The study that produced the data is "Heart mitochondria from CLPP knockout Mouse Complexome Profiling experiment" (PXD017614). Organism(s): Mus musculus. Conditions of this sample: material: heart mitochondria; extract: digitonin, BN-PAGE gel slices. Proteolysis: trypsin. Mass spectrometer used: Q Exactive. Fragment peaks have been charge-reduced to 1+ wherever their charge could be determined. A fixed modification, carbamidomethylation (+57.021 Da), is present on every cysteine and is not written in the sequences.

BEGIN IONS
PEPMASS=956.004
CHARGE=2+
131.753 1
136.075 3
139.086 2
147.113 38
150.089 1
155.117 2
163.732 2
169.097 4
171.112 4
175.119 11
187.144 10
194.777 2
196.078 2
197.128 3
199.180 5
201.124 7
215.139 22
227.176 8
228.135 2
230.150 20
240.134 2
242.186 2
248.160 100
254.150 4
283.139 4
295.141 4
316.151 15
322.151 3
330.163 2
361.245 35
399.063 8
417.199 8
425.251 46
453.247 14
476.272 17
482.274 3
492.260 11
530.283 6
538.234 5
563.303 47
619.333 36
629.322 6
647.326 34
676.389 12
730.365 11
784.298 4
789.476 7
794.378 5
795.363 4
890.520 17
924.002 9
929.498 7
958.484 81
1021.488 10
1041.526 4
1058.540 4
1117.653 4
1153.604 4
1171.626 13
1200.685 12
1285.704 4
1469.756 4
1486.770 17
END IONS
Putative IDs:
1) KN(-nh3)GGLGHM(ox)NITLLSDITK [0.60]
Measured neutral mass: 1909.993 Da
What each peak is: {"y1+": 147.113, "internal GL": 171.112, "internal IT-CO": 187.144, "internal IT-H2O": 197.128, "internal LL-CO": 199.180, "internal LS": 201.124, "internal IT": 215.139, "internal LL": 227.176, "internal NI": 228.135, "y2-H2O+": 230.150, "y2+": 248.160, "b3+": 283.139, "internal LSD": 316.151, "b4-H2O+": 322.151, "y3+": 361.245, "internal SDIT": 417.199, "a5+": 425.251, "b5+": 453.247, "y4+": 476.272, "b6-H2O+": 492.260, "y5+": 563.303, "a7+": 619.333, "b7-H2O+": 629.322, "b7+": 647.326, "y6+": 676.389, "b8-CH4SO+": 730.365, "y7+": 789.476, "y8+": 890.520, "precursor-CH4SO++": 924.002, "b10+": 1021.488, "b11-CH4SO+": 1058.540, "y10+": 1117.653, "b12-CH4SO+": 1171.626, "y11-CH4SO+": 1200.685, "b15-CH4SO+": 1486.770}